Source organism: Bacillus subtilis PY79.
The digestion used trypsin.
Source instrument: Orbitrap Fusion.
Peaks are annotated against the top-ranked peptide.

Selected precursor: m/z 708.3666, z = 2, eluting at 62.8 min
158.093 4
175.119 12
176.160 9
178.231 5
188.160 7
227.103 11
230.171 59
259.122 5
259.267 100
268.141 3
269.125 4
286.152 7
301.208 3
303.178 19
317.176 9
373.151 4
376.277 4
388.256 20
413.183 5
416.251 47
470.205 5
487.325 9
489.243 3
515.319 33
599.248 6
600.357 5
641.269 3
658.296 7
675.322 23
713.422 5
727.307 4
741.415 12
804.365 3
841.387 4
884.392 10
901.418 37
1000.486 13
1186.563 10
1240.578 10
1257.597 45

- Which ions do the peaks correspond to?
  175.12,y1
303.18,y2
489.24,y4
675.32,y5
804.37,y6
901.42,y7
1000.49,y8
416.25,b1
515.32,b2
741.42,b4
158.09,y1-NH3
286.15,y2-NH3
658.30,y5-NH3
884.39,y7-NH3
388.26,a1
487.33,a2
713.42,a4
227.10,internal PE
373.15,internal EWG
413.18,internal PEW
470.21,internal PEWG
599.25,internal PEWGE
727.31,internal PEWGEQ
230.17,intact tag

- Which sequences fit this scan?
  - [TMT6plex]-WVPEWGEQR (very high)

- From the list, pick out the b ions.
  b1, b2 and b4.

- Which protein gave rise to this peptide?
  Isoleucine--tRNA ligase (ileS, Q45477), residues 431 to 439.

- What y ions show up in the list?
  y1, y2, y4, y5, y6, y7 and y8.

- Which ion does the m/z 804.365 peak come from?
  Assignment for m/z 804.365: y6, i.e. the last 6 residues (EWGEQR), charge 1+.